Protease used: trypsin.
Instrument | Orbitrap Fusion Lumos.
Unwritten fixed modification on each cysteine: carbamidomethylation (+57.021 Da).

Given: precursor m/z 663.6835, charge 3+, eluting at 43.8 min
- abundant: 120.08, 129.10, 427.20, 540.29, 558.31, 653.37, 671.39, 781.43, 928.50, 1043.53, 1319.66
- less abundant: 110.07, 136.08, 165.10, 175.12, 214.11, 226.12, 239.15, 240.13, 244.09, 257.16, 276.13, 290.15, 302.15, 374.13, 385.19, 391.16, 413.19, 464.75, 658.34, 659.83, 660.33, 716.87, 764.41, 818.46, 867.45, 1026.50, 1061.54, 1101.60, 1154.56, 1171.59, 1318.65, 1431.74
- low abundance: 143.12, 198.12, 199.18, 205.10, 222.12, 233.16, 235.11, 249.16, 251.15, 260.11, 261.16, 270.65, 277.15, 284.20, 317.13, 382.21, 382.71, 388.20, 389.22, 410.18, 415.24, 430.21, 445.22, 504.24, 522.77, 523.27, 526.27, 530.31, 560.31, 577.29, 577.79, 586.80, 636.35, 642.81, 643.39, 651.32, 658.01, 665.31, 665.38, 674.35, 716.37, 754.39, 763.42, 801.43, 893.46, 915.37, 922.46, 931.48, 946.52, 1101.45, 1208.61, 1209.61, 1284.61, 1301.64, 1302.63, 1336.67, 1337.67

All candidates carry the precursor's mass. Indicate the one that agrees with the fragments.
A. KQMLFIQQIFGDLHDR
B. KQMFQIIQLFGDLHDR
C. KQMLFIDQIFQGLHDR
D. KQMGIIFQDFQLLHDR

Option D. Compare the matched b and y ions: 11 for A, 10 for B, 10 for C and 27 for D.

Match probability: 0.99
Fragment matches: y1 175.12, y2 290.15, y3 427.20, y3++ 214.11, y4 540.29, y4++ 270.65, y5 653.37, y6 781.43, y7 928.50, y7++ 464.75, y8 1043.53, y9 1171.59, y10 1318.65, y10++ 659.83, y11 1431.74, y11++ 716.37, y13++ 801.43, b2 257.16, b3 388.20, b4 445.22, b5 558.31, b6 671.39, b7 818.46, b8 946.52, b9 1061.54, b10 1208.61, b11 1336.67, y3-NH3 410.18, y4-NH3 523.27, y5-NH3 636.35, y6-H2O 763.42, y6-NH3 764.41, y6-H2O++ 382.21, y6-NH3++ 382.71, y8-NH3 1026.50, y9-NH3 1154.56, y9-H2O++ 577.29, y9-NH3++ 577.79, y10-NH3 1301.64, y10-NH3++ 651.32, y15-NH3++ 922.46, b2-H2O 239.15, b2-NH3 240.13, b2-H2O++ 120.08, b9-NH3++ 522.77, b11-NH3 1319.66, b12-NH3++ 716.87, a5 530.31, a6 643.39, parent-NH3+++ 658.01, int. IF-CO 233.16, int. QD 244.09, int. LH 251.15, int. QM 260.11, int. IF 261.16, int. FQ 276.13, int. GII 284.20, int. MGI 302.15, int. QMG 317.13, int. IFQ 389.22, int. FQD 391.16, int. MGII 415.24, int. QMGI 430.21, int. IFQD 504.24, imm H 110.07, y10++ 13C 660.33, b10 13C 1209.61, y10-NH3 13C 1302.63, b11 13C 1337.67